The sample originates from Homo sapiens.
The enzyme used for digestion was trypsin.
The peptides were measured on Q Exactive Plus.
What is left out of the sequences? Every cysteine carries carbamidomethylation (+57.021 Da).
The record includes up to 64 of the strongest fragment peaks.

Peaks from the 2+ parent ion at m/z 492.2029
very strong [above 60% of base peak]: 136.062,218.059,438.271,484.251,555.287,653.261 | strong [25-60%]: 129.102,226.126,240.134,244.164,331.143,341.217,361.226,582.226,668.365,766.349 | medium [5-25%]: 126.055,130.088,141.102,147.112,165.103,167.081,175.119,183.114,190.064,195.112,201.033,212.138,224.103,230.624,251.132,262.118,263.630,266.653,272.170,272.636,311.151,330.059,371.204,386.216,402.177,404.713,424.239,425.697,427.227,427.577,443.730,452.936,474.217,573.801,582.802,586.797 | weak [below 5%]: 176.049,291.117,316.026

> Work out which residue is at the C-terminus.
It is lysine (K).

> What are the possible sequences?
GCLAGGGS[+79.9663]PK 99%

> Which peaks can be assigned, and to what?
y_1 147.112; y_2 244.164; y_6 582.226; y_7 653.261; y_8 766.349; b_2 218.059; b_3 331.143; b_4 402.177; y_1-H2O 129.102; y_1-NH3 130.088; y_5-H3PO4 427.227; y_6-H3PO4 484.251; y_7-H3PO4 555.287; y_8-H3PO4 668.365; a_2 190.064

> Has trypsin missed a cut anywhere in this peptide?
There are none.